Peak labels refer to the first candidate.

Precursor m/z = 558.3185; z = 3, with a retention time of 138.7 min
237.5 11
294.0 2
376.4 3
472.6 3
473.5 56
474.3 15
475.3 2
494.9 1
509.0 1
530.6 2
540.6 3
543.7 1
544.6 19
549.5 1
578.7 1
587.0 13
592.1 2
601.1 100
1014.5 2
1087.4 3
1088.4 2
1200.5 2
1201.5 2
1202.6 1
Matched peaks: 601.1 = b10^2; 473.5 = y2; 544.6 = b9^2; 474.3 = y2 isotope; 237.5 = y2^2; 376.4 = y1; 1087.4 = b9; 1200.5 = b10; 1201.5 = b10 isotope; 1088.4 = b9 isotope
Top candidate: FLVHDAFWALPK[TMT6plex]
Confidence: 0.55
Also possible: another sequence or form (confidence 0.45)

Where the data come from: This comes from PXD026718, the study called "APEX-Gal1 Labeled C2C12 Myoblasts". Sample organism: Mus musculus. The sample: strain: C2C12; material: myoblast cells; treatment: APEX-galectin-1 proximity labeling; extract: streptavidin enrichment of biotinylated proteins. Cleaved with trypsin. MS instrument: Orbitrap Fusion | fragmentation: CID. Fragment masses are of low resolution, good to about 0.5 m/z.